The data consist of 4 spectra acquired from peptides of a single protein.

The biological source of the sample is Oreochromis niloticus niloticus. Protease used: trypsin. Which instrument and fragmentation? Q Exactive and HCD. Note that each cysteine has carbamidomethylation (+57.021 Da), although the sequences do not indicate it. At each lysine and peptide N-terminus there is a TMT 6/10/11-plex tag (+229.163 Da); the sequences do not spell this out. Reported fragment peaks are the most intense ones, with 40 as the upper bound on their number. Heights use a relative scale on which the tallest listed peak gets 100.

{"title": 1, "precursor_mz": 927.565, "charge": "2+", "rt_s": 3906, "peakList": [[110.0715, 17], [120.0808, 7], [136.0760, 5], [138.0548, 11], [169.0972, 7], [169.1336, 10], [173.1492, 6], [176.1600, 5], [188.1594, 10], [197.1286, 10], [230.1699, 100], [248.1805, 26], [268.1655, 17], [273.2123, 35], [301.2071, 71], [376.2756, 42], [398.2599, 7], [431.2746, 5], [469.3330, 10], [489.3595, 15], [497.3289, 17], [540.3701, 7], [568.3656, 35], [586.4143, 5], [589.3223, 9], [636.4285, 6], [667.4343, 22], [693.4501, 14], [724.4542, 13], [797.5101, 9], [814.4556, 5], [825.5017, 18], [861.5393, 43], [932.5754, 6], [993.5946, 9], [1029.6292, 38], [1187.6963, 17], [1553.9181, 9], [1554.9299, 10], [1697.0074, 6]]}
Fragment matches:
mz,ion
376.2756,y1 +K
489.3595,y2 +L
636.4285,y3 +F
693.4501,y4 +G
861.5393,y6 +PA
932.5754,y7 +A
1029.6292,y8 +P
1187.6963,y10 +GT
1553.9181,y14
301.2071,b1 +A
398.2599,b2 +P
497.3289,b3 +V
568.3656,b4 +A
667.4343,b5 +V
724.4542,b6 +G
825.5017,b7 +T
993.5946,b9 +PA
273.2123,a1
469.3330,a3
540.3701,a4
797.5101,a7
169.0972,int PA
169.1336,int PV-CO
197.1286,int PV
268.1655,int PVA
120.0808,Imm-F
230.1699,tag ion
1554.9299,y14+i
ID: APVAVGTPAPAGFLK, 99%

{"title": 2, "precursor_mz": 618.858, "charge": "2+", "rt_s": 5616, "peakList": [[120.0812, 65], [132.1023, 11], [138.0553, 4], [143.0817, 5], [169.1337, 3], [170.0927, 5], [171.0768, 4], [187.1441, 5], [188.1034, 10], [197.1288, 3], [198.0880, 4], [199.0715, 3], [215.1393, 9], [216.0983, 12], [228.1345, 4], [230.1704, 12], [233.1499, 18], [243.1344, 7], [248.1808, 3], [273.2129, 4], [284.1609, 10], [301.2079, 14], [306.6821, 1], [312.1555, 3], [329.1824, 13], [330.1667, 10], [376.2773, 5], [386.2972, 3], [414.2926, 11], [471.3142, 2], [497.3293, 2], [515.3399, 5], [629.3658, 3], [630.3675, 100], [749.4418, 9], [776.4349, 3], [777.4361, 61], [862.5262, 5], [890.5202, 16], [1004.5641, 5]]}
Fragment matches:
mz,ion
132.1023,y1 +L
233.1499,y2 +T
301.2079,b1 +A
414.2926,b2 +L
515.3399,b3 +T
630.3675,b4 +D
777.4361,b5 +F
890.5202,b6 +L
1004.5641,b7 +N
215.1393,y2-H2O
329.1824,y3-H2O
330.1667,y3-NH3
497.3293,b3-H2O
273.2129,a1
386.2972,a2
749.4418,a5
862.5262,a6
188.1034,int NT-CO
198.0880,int NT-H2O
216.0983,int NT
228.1345,int LN
120.0812,Imm-F
230.1704,tag ion
ID: ALTDFLNTL, 99%

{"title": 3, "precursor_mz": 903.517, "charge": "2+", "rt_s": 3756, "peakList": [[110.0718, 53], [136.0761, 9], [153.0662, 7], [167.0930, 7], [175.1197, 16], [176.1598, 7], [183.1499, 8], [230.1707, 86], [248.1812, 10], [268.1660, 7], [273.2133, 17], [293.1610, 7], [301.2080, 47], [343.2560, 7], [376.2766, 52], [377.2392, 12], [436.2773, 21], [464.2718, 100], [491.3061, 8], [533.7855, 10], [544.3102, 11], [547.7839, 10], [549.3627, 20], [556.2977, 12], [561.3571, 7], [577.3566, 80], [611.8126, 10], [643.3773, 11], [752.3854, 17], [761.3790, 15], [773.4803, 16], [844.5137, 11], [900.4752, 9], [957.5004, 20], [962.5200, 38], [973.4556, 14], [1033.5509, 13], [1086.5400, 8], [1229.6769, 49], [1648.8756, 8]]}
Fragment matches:
mz,ion
376.2766,y1 +K
491.3061,y2 +D
752.3854,y4 +CT
962.5200,y6 +PI
1033.5509,y7 +A
1229.6769,y9 +PV
301.2080,b1 +A
464.2718,b2 +Y
577.3566,b3 +I
773.4803,b5 +PV
844.5137,b6 +A
273.2133,a1
436.2773,a2
549.3627,a3
268.1660,int PVA
136.0761,Imm-Y
230.1707,tag ion
ID: AYIPVAPICTDK, 99%

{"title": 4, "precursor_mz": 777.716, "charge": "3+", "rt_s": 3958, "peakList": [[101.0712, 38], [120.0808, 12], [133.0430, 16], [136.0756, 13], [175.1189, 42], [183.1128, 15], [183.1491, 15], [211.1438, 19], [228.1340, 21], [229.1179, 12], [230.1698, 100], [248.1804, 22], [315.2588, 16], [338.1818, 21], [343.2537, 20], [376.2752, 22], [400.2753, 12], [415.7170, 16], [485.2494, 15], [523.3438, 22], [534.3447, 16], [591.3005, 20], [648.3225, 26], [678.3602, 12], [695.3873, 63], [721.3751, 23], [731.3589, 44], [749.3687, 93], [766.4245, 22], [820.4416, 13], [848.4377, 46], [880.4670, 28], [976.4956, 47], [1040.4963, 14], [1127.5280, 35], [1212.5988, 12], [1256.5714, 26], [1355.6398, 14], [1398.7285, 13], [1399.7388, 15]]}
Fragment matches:
mz,ion
175.1189,y1 +R
338.1818,y2 +Y
485.2494,y3 +F
695.3873,y5 +PL
766.4245,y6 +A
880.4670,y7 +N
1040.4963,y8 +C
1127.5280,y9 +S
1256.5714,y10 +E
1355.6398,y11 +V
591.3005,b3 +MTE
648.3225,b4 +G
749.3687,b5 +T
848.4377,b6 +V
976.4956,b7 +Q
678.3602,y5-NH3
731.3589,b5-H2O
721.3751,a5
820.4416,a6
183.1491,int PL-CO
211.1438,int PL
228.1340,int VQ
229.1179,int VE
101.0712,Imm-Q
120.0808,Imm-F
133.0430,Imm-C(cam)
136.0756,Imm-Y
230.1698,tag ion
ID: MTEGTVQVESCNAPLFYR, 99%

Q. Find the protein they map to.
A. Putative protein-lysine deacylase ABHD14B (ABHD14B, I3J848).

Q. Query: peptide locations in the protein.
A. MTEGTVQVESCNAPLFYR (6-23), APVAVGTPAPAGFLK (81-95), AYIPVAPICTDK (131-142), ALTDFLNTL (203-211).

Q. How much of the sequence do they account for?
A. That is 54 of 211 residues, so 26%.